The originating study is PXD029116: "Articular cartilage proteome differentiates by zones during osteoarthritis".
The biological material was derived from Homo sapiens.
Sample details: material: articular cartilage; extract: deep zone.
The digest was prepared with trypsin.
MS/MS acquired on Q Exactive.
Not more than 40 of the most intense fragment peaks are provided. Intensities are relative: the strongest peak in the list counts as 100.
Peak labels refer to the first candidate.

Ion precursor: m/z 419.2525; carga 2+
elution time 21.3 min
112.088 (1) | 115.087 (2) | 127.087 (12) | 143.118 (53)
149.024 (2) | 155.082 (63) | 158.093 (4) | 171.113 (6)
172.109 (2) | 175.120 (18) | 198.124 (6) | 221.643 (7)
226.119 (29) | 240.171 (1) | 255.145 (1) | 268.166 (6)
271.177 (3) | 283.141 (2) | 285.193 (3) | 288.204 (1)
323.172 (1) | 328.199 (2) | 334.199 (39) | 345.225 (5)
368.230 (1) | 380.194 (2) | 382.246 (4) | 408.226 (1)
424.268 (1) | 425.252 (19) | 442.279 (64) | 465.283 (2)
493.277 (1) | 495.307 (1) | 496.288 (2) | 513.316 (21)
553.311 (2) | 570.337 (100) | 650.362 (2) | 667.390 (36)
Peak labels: 175.120 y1 +R | 288.204 y2 +L | 345.225 y3 +G | 442.279 y4 +P | 221.643 y4++ | 513.316 y5 +A | 570.337 y6 +G | 667.390 y7 +P | 334.199 y7++ | 171.113 b2 +GL | 268.166 b3 +P | 493.277 b6 +GAP | 158.093 y1-NH3 | 271.177 y2-NH3 | 328.199 y3-NH3 | 424.268 y4-H2O | 425.252 y4-NH3 | 496.288 y5-NH3 | 553.311 y6-NH3 | 650.362 y7-NH3 | 143.118 a2 | 240.171 a3 | 465.283 a6 | 127.087 internal-PG-CO | 155.082 internal-PG | 226.119 internal-PGA | 283.141 internal-GAPG | 323.172 internal-PGAP | 380.194 internal-PGAPG | 112.088 imm. R-NH3
First choice: GLPGAPGLR - almost certain, 99%
Modified residues: none
Elemental formula: C37H64N12O10
Theoretical neutral mass: 836.4868 Da
Error: +4.3 ppm
Intensity explained: 96%
Cleavages seen: 7 of 8
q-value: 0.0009
Source protein: Collagen alpha-1(II) chain (COL2A1, P02458)
Residues: 621-629
Measured neutral mass: 836.490 Da
Residues whose order the peaks leave open: G1-L2